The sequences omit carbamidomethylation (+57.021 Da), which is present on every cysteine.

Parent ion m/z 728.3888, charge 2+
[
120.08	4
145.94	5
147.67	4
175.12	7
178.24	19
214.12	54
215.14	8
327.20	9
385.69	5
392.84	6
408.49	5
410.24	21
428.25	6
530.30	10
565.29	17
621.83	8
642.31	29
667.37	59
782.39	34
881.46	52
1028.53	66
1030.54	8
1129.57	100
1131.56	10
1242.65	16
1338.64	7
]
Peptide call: [Carbamyl]-AVITFVDHQVQR
Assignment confidence: favoured, 80%
Neutral mass: 1454.763 Da
Assigned peaks: imm(F) 120.08; y1 175.12; b2 214.12; internal IT 215.14; b3 327.20; b4-H2O 410.24; b4 428.25; y4 530.30; y9++ 565.29; y10++ 621.83; y5 667.37; y6 782.39; y7 881.46; y8 1028.53; y9 1129.57; y10 1242.65

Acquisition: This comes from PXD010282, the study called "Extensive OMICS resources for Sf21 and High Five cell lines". Species in the dataset: Spodoptera frugiperda and Trichoplusia ni. Sample details: strain: High Five; material: cells; extract: tryptic peptides, high pH reversed-phase prefractionated; method: MaxQuant Andromeda peak list, HCD FTMS. Digestion: trypsin. Fragments with a clear isotope pattern were recalculated as singly charged ions.